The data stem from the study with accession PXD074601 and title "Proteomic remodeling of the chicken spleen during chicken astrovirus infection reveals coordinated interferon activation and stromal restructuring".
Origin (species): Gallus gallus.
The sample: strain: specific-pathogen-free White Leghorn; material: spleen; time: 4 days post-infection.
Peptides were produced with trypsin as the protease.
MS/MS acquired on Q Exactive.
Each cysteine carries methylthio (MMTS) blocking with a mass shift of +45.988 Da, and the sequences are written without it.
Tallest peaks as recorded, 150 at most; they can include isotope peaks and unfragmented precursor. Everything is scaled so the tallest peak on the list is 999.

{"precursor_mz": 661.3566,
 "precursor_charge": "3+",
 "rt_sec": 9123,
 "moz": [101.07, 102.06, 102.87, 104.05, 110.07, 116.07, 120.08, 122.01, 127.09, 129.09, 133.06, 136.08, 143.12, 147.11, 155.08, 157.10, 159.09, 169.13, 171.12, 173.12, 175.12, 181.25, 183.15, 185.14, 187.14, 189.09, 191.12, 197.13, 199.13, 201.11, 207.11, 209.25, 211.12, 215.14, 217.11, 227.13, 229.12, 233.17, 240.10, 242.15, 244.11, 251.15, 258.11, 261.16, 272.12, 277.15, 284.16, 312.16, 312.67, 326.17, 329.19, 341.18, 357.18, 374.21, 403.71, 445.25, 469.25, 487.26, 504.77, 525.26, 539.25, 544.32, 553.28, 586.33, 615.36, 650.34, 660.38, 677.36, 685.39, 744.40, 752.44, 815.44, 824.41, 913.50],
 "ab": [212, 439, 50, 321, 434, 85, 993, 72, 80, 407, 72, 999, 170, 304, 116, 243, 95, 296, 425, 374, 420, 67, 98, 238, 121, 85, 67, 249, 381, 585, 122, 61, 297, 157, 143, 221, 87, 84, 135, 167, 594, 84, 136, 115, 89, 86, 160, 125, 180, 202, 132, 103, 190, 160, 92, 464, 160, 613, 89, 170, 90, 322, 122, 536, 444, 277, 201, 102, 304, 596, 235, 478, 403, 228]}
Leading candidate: DQLSVLEQGVDIVVGTPGR
Confidence in the match: 90%
Modified residues: none; Calculated monoisotopic mass: 1981.0480 Da; Protein match: ATP-dependent RNA helicase DDX1 (DDX1, Q90WU3); Residues: 331-349; Protein's organism: Gallus gallus; Neutral mass: 1981.048 Da
Annotated peaks: 101.07 = immonium Q; 102.06 = immonium E; 175.12 = y_1; 207.11 = y_4-NH3²⁺; 312.16 = y_3-NH3; 329.19 = y_3; 357.18 = b_3; 469.25 = y_5-H2O; 487.26 = y_5; 525.26 = b_5-H2O; 586.33 = y_6; 685.39 = y_7; 913.50 = y_9